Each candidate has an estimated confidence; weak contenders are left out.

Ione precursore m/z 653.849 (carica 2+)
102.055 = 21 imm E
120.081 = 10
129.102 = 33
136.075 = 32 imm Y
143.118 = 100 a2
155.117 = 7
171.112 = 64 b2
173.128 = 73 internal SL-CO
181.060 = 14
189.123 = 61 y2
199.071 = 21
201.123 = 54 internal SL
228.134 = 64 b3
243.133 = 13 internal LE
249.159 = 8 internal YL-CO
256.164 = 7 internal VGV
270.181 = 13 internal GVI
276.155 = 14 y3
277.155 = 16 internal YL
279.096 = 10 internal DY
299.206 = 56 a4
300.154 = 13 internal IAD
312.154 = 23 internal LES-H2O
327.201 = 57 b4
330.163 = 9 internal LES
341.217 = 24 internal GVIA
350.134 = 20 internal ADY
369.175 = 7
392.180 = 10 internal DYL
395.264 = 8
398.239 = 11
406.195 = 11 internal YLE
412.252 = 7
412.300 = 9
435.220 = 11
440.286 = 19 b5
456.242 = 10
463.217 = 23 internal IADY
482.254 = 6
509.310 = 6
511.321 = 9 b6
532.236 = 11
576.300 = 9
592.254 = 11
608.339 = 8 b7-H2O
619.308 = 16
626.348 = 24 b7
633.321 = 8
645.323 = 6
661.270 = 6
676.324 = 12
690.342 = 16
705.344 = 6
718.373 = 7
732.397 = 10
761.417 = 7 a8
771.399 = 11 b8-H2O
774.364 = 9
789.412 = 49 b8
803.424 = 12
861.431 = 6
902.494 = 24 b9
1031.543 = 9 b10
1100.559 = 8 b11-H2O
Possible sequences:
1. AVGVIADYLESLG: 0.99
Calculated mass: 1305.6816 Da
Explained intensity: 76%
Measured neutral mass: 1305.683 Da
Termini: one end was not made by the enzyme
Stretches of unproven order: A1-V2, L12-G13

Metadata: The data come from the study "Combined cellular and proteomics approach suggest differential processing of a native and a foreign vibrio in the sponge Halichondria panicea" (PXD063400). Recorded for this sample: organism: Halichondria panicea; material: dissociated sponge cells. Digestion protease: trypsin. The mass spectrometer used was Q Exactive Plus, with HCD as the fragmentation method.